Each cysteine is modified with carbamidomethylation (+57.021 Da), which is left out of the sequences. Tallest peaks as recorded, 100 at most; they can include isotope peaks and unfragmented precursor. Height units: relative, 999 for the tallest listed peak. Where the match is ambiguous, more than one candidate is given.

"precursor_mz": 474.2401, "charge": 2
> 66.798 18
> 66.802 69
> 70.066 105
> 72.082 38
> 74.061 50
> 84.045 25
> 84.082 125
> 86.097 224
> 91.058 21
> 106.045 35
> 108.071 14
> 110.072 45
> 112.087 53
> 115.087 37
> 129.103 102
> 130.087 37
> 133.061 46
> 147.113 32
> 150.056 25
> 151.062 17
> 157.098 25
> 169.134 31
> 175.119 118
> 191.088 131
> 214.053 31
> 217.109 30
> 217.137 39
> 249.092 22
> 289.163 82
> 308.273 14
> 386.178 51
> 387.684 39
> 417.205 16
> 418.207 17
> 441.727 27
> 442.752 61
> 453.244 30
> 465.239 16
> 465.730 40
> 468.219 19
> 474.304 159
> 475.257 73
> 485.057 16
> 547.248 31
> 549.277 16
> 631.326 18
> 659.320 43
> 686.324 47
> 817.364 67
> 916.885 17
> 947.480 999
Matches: {"IMREENR": 0.95}
Modifications: none
Elemental formula: C37H66N14O13S
Theoretical neutral mass: 946.4654 Da
Precursor mass error: +0.2 ppm
Intensity explained: 53%
Bond coverage: 4 of 6
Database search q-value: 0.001
Source protein: Pyruvate kinase (pyk2, A0ABY3Z8J8)
Protein's organism: Streptomyces rimosus
Order not shown by the fragments: I1-R3
Annotated peaks: immonium E-H2O (84.045), immonium L/I (86.097), immonium R-NH3 (112.087), y_1 (175.119), a_2 (217.137), y_2 (289.163), y_3 (418.207), precursor-H2O 2+ (465.239), precursor-NH3 2+ (465.730), y_4 (547.248), a_5 (631.326), b_5 (659.320), y_5-NH3 (686.324), y_6-NH3 (817.364), precursor (947.480)

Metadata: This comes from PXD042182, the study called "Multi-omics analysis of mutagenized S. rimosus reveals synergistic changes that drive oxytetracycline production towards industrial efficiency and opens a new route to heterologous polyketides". The sample was taken from Streptomyces rimosus subsp. rimosus. Sample details: material: cells. Digestion of the proteins employed trypsin. Data were collected on Q Exactive HF. Multiply charged fragments may be listed at their singly charged m/z, since the data were charge-deconvoluted.